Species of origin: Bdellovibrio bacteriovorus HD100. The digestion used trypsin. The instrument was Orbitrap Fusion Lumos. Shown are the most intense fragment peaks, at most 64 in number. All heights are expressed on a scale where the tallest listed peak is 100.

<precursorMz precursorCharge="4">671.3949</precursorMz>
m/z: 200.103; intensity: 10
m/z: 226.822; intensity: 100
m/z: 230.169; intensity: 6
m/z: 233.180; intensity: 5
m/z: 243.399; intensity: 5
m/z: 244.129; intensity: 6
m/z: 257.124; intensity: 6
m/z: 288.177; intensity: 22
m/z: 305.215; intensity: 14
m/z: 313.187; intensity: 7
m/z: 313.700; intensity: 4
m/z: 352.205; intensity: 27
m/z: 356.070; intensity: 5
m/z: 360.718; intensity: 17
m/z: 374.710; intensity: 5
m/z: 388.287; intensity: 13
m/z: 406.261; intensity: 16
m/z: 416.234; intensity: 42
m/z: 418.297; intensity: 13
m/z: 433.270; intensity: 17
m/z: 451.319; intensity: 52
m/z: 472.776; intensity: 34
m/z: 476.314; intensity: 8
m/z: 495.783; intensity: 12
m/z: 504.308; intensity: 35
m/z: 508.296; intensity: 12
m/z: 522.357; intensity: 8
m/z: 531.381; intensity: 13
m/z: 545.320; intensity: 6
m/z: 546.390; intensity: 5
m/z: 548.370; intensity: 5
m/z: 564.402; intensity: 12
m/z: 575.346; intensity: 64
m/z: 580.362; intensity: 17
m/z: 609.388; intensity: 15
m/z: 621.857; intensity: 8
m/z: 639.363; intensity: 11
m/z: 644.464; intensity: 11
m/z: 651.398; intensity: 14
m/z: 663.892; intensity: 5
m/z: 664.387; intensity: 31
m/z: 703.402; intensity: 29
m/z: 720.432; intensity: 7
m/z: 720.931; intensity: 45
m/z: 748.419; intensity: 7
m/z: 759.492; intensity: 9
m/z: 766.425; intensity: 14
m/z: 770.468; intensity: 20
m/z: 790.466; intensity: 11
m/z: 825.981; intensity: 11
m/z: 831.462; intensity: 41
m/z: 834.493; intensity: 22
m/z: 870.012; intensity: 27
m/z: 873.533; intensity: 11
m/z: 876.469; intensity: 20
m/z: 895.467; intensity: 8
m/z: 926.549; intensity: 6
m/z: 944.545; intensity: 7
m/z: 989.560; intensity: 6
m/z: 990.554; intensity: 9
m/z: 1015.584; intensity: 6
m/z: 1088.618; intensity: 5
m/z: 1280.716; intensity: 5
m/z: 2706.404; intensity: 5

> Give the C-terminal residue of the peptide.
K (lysine).

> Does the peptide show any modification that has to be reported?
Yes (a TMTpro tag on the N-terminus, a TMTpro tag on K11 and a TMTpro tag on K16).

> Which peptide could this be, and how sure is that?
[+304.2071]-QAAQQLAQVLK[+304.2071]EDAEK[+304.2071] - 99%

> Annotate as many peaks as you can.
b3 575.346, y1 451.319, y7^2+ 720.931, b5 831.462, b2 504.308, y6^2+ 664.387, b4 703.402, y10^2+ 870.012, y9^2+ 834.493, y8^2+ 770.468, b1 433.270, y2 580.362, intact tag 305.215, y4 766.425, y3 651.398, y9-NH3^2+ 825.981, int(LK[+304.2071]ED) 790.466, int(AQ) 200.103, y5 895.467, a2 476.314, b6 944.545, y4-H2O 748.419, int(QLA) 313.187, y11^2+ 926.549, int(QQ) 257.124, b7 1015.584, int(LK[+304.2071]) 546.390, y4-H2O^2+ 374.710